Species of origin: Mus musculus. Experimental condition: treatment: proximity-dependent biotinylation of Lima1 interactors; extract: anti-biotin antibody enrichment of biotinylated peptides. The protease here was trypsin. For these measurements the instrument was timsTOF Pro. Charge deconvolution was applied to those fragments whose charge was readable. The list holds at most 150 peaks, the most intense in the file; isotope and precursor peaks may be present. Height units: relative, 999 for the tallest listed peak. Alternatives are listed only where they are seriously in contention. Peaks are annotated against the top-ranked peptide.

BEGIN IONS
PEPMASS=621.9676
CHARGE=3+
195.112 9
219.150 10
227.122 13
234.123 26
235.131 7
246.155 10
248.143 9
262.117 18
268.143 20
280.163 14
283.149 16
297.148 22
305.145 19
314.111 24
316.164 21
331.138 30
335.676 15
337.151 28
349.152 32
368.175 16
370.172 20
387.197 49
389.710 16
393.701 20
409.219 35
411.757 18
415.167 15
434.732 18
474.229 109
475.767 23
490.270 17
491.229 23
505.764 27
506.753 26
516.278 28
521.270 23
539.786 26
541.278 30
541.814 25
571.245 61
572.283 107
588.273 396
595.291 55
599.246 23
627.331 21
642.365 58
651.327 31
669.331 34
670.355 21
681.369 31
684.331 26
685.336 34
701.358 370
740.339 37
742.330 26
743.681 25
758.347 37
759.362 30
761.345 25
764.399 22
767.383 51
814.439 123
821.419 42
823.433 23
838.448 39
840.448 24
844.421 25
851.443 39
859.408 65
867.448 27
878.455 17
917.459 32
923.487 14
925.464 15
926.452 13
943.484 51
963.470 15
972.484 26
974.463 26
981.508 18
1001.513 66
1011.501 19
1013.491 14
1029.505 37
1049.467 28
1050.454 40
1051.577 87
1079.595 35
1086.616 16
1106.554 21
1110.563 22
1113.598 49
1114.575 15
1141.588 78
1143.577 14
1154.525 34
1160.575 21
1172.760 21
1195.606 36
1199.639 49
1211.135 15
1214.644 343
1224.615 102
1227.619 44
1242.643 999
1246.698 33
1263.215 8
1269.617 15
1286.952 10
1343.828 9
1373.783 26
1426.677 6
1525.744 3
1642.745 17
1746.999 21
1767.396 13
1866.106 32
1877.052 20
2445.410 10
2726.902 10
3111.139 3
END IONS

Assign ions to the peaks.
y3 +PDR: 387.197
y4 +S: 474.229
y5 +N: 588.273
y6 +L: 701.358
y7 +I: 814.439
y8 +E: 943.484
y9 +Y: 1106.554
y10 +Y: 1269.617
b2 +NF: 262.117
b3 +S: 349.152
b5 +VF: 595.291
b6 +Y: 758.347
b8 +YE: 1050.454
y3-NH3: 370.172
y5-NH3: 571.245
y6-NH3: 684.331
y8-H2O: 925.464
y8-NH3: 926.452
b3-H2O: 331.138
b6-H2O: 740.339
a2: 234.123

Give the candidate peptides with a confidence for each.
NFSVFYYEILNSPDR, 0.99

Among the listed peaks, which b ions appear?
b2, b3, b5, b6 and b8.

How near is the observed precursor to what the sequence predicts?
The error is -1.6 ppm, given a calculated m/z of 621.9686.

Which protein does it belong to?
14-3-3 protein epsilon (Ywhae, P62259), residues 176 to 190.

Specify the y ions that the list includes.
y3, y4, y5, y6, y7, y8, y9 and y10.